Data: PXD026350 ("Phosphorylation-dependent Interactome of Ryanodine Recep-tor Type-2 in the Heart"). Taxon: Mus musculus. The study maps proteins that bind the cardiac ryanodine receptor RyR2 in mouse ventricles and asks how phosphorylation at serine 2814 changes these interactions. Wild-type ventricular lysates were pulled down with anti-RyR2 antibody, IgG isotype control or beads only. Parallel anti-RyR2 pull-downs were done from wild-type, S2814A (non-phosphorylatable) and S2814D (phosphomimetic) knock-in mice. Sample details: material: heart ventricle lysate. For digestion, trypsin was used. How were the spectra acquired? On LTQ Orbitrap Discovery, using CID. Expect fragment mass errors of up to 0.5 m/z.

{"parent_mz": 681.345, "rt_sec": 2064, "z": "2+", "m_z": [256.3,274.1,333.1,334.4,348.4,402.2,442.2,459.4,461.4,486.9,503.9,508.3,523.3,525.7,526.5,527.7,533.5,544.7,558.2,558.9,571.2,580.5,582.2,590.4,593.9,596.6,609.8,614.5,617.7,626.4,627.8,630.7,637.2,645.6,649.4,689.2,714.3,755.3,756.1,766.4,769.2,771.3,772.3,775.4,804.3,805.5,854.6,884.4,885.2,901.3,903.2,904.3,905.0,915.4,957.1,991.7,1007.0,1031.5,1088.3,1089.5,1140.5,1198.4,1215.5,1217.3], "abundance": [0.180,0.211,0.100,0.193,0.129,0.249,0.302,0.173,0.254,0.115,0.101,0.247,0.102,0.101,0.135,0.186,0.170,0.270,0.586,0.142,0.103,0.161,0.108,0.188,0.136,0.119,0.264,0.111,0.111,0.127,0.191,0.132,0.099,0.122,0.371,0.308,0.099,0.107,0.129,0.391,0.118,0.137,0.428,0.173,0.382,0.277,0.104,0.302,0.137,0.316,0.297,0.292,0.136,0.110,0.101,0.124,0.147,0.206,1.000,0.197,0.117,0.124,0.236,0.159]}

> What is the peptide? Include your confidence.
[Carbamidomethyl]-SEGQVDVEKWK
Estimated confidence: good
Could also be: none found

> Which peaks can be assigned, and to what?
* 274.1 = b2+
* 333.1 = y2+
* 544.7 = y9++
* 558.2 = b5+
* 590.4 = y4+
* 689.2 = y5+
* 755.3 = b7-NH3+
* 772.3 = b7+
* 804.3 = y6+
* 901.3 = b8+
* 1031.5 = y8+
* 1088.3 = y9+
* 1089.5 = y9+ iso1
* 1198.4 = b10-NH3+
* 1215.5 = b10+

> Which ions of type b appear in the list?
b2, b5, b7, b8 and b10.

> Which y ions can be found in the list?
y2, y4, y5, y6, y8 and y9.

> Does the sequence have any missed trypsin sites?
Missed sites: 1, after K9.

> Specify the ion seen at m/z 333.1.
What appears at m/z 333.1 is y2+, namely the last 2 residues (WK), charge 1+.